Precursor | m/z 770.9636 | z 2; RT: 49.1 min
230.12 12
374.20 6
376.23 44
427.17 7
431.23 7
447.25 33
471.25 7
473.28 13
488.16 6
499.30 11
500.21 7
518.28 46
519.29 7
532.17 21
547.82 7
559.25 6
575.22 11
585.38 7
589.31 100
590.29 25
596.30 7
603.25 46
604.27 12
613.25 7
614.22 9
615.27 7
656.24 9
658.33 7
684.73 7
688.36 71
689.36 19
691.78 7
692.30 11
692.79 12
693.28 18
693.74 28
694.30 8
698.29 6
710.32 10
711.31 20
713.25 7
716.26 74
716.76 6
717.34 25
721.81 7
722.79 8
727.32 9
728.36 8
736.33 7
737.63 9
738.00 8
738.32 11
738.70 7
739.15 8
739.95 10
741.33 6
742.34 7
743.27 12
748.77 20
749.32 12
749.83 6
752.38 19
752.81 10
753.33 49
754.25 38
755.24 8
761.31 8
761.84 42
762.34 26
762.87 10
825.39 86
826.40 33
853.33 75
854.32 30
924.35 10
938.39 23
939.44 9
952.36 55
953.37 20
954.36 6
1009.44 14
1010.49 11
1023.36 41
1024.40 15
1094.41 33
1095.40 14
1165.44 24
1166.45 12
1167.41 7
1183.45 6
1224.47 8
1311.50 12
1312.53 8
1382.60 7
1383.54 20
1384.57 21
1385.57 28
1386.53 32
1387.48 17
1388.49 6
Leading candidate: (+229.16)-SGGTALHVAAAK(+229.16)
P(correct): 99%
Molecular formula: C62[13C]8H119N17[15N]2O19; Calculated monoisotopic mass: 1539.9139 Da; Explained intensity: 58%; Backbone bonds with an ion: 11 of 11; Neutral mass: 1539.913 Da
Peak assignments: 374.20 (b2), 376.23 (y1), 431.23 (b3), 447.25 (y2), 518.28 (y3), 519.29 (y3 isotope), 532.17 (b4), 575.22 (a5), 585.38 (b5-18), 589.31 (y4), 590.29 (y4 isotope), 603.25 (b5), 604.27 (b5 isotope), 688.36 (y5), 689.36 (y5 isotope), 698.29 (b6-18), 716.26 (b6), 761.84 (precursor-18^2), 825.39 (y6), 826.40 (y6 isotope), 853.33 (b7), 854.32 (b7 isotope), 938.39 (y7), 939.44 (y7 isotope), 952.36 (b8), 953.37 (b8 isotope), 1009.44 (y8), 1010.49 (y8 isotope), 1023.36 (b9), 1024.40 (b9 isotope), 1094.41 (b10), 1095.40 (b10 isotope), 1165.44 (b11), 1166.45 (b11 isotope), 1224.47 (y11)

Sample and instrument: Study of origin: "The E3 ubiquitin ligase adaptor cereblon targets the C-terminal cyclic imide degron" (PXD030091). The study covers Homo sapiens and Bos taurus. The study maps C-terminal cyclic imide post-translational modifications in proteins and tests whether the E3 ligase adaptor cereblon recognises them as degrons. Proteomes of tissues (red blood cells, bovine lens) and human cell lines were profiled by TMT-labelled quantitative proteomics to see how cereblon regulates these modifications globally. Sample conditions: strain: MM.1S; material: cultured cells; extract: tryptic peptides, high-pH reversed-phase fraction; fraction: 14. Digestion: trypsin. Mass spectrometer Orbitrap Fusion Lumos, fragmentation CID. Expect fragment mass errors of up to 0.5 m/z.